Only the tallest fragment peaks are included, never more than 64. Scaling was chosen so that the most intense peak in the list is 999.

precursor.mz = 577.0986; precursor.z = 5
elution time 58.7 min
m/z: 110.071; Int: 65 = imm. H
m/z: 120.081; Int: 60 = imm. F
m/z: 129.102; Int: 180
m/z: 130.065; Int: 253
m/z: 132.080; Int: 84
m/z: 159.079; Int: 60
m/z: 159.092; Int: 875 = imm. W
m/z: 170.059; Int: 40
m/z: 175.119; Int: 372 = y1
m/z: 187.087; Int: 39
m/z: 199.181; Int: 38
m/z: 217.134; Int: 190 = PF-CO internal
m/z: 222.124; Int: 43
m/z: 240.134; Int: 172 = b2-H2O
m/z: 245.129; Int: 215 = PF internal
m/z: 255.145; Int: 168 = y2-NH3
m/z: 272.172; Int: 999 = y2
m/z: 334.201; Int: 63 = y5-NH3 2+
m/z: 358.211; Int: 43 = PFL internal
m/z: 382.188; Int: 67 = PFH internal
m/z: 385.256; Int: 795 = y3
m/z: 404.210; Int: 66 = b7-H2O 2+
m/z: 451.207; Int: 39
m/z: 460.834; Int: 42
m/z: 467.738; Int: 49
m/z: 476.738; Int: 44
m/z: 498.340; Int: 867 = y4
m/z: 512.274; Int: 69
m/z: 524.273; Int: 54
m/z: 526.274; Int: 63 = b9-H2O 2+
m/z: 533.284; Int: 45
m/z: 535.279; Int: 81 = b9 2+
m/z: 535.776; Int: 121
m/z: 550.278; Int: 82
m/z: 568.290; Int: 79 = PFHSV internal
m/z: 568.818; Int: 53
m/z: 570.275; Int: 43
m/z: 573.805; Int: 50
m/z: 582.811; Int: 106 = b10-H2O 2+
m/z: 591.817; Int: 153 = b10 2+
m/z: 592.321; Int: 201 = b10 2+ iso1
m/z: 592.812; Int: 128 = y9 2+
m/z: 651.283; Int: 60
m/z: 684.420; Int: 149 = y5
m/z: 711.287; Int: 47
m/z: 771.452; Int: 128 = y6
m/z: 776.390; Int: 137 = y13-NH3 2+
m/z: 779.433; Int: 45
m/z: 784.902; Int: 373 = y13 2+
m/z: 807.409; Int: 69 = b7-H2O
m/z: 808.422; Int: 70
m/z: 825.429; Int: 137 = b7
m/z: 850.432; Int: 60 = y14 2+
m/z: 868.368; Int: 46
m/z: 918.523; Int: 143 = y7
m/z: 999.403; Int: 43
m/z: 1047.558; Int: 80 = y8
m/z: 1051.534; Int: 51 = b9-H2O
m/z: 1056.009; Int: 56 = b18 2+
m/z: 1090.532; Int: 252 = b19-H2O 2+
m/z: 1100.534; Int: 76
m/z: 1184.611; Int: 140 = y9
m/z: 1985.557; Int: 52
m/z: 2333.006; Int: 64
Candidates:
* EKPFHSVPFLMGVNNHEFSWLIPR (confidence 0.99)
Chemical formula: C136H197N35O33S
Precursor error: +1.1 ppm
Matched intensity: 80%
Bonds covered: 13 of 23
Measured neutral mass: 2880.457 Da

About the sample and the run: The analysed material came from Homo sapiens. Protein cleavage by trypsin. Note that fragmentation was by HCD.